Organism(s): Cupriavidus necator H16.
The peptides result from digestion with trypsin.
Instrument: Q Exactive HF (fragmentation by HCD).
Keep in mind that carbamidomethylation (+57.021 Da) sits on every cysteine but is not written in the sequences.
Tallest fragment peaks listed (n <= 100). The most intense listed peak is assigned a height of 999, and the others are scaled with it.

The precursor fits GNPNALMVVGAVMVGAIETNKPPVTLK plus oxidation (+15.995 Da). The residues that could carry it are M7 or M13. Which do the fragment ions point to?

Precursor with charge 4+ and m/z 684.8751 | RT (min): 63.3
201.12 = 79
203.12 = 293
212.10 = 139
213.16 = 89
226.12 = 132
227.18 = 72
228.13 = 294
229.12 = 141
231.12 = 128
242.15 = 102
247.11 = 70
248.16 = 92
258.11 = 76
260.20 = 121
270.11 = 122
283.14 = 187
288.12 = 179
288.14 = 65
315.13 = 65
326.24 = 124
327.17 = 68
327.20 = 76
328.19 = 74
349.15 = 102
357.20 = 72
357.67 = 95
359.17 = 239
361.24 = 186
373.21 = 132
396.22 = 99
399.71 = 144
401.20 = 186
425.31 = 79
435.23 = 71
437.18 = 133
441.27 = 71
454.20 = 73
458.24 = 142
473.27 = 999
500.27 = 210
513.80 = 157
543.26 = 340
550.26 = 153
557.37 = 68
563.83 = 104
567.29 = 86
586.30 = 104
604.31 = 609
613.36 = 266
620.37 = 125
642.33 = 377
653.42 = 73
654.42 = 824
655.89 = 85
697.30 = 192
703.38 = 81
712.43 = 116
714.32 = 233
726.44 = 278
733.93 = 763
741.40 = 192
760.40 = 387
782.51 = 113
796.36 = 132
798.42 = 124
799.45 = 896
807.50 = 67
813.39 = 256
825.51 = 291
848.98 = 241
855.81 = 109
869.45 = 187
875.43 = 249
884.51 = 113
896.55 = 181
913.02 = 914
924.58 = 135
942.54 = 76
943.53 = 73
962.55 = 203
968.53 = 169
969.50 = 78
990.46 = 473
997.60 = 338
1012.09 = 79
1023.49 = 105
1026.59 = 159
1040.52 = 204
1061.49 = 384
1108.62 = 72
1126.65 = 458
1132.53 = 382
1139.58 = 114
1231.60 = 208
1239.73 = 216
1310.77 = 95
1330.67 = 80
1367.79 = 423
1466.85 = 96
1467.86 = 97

y15++ at 799.45, b8+ at 813.39 and y18++ at 913.02: consistent with M7, not with M13. With the modification at M7, the peptide reads GNPNALM[Oxidation]VVGAVMVGAIETNKPPVTLK.

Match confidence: 0.99
Assignments:
201.12 internal VT
203.12 internal VM-CO
212.10 internal NP
228.13 internal VGA
231.12 internal VM
242.15 internal GAI
247.11 internal M[Oxidation]V
260.20 y2+
283.14 internal PNA
288.14 internal MVG
327.20 internal VVGA
359.17 internal GAVM
361.24 y3+
396.22 internal PNAL
437.18 b5-NH3+
454.20 b5+
543.26 internal PNALM[Oxidation]
550.26 b6-NH3+
557.37 y5+
563.83 y10++
567.29 b6+
620.37 y11++
642.33 internal PNALM[Oxidation]V
654.42 y6+
655.89 y12++
697.30 b7-NH3+
714.32 b7+
733.93 y14++
782.51 y7+
796.36 b8-NH3+
799.45 y15++
813.39 b8+
848.98 y16++
855.81 y25+++
884.51 y17++
896.55 y8+
913.02 y18++
962.55 y19++
997.60 y9+
1012.09 y20++
1023.49 b11-NH3+
1040.52 b11+
1126.65 y10+
1139.58 b12+
1239.73 y11+
1310.77 y12+
1367.79 y13+
1466.85 y14+
1467.86 y14+ isotope